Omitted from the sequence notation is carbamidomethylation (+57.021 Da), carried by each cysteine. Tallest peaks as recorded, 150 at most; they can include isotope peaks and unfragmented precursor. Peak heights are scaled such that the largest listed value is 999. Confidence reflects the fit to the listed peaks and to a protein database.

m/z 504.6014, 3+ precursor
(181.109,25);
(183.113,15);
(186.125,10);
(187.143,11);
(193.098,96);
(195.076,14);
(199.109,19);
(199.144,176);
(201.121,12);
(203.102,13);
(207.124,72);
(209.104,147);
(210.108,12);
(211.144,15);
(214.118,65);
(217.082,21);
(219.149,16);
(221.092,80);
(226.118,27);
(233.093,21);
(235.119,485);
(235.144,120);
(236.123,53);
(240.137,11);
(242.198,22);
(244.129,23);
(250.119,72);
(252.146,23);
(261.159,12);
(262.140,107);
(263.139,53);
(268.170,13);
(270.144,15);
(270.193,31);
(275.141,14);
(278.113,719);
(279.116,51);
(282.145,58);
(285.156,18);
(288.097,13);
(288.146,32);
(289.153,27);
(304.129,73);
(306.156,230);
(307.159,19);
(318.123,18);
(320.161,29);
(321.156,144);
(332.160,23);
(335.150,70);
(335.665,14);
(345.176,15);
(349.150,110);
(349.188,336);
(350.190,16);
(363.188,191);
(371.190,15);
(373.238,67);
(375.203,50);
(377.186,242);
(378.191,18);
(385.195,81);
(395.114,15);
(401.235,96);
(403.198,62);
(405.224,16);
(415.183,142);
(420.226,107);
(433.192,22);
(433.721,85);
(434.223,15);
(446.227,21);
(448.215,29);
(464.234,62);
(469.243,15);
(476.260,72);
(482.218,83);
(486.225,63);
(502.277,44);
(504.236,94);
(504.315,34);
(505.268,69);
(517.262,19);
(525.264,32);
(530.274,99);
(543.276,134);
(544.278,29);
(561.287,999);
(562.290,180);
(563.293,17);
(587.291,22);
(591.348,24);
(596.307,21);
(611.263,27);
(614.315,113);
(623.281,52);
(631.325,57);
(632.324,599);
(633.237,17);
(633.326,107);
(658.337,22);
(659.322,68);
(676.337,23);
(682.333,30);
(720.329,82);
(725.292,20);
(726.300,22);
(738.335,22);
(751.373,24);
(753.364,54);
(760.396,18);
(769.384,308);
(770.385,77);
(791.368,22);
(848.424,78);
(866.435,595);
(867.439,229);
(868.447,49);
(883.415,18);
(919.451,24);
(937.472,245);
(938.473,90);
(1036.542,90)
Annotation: y(2) = 262.140 | y(3) = 363.188 | y(4) = 464.234 | y(5) = 561.287 | y(6) = 632.324 | y(7) = 769.384 | y(7)^2 = 385.195 | y(8) = 866.435 | y(8)^2 = 433.721 | y(9) = 937.472 | y(9)^2 = 469.243 | y(10) = 1036.542 | b(2) = 199.144 | b(10)^2 = 476.260 | y(2)-18 = 244.129 | y(3)-18 = 345.176 | y(4)-18 = 446.227 | y(5)-18 = 543.276 | y(6)-18 = 614.315 | y(7)-18 = 751.373 | y(8)-18 = 848.424 | int. HA-28 = 181.109 | int. GY-28 = 193.098 | int. PT = 199.109 | int. TT = 203.102 | int. PH-28 = 207.124 | int. HA = 209.104 | int. VGG = 214.118 | int. TD = 217.082 | int. GY = 221.092 | int. PH = 235.119 | int. YV-28 = 235.144 | int. YV = 263.139 | int. APT = 270.144 | int. GGY = 278.113 | int. APH = 306.156 | int. GYV = 320.161 | int. APTT = 371.190 | int. VAPH = 405.224 | int. PTTD = 415.183 | int. HA 13C = 210.108 | int. PH 13C = 236.123 | int. GGY 13C = 279.116 | int. APH 13C = 307.159 | y(8)^2 13C = 434.223 | y(5)-18 13C = 544.278 | y(5) 13C = 562.290 | y(5) 13C2 = 563.293 | y(6) 13C = 633.326 | y(7) 13C = 770.385 | y(8) 13C = 867.439 | y(8) 13C2 = 868.447 | y(9) 13C = 938.473
Best match: VVGGYVAPHAPTTDK
How sure: 99%
Modifications: none
Elemental formula: C68H106N18O21
Error: +2.9 ppm
Bonds covered: 10 of 14
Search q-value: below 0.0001
Precursor neutral mass: 1510.782 Da

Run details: Sample origin: Leishmania mexicana MHOM/GT/2001/U1103. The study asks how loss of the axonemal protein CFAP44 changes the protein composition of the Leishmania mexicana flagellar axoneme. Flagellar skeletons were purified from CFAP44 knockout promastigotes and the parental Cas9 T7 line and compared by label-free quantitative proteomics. Sample conditions: strain: MHOM/GT/2001/U1103 Cas9 T7; material: flagellar skeletons (axonemes) of promastigotes; genotype: parental (Cas9 T7); extract: detergent- and salt-insoluble flagellar skeleton fraction. The sample was digested using trypsin. Spectra were recorded on Q Exactive using HCD fragmentation.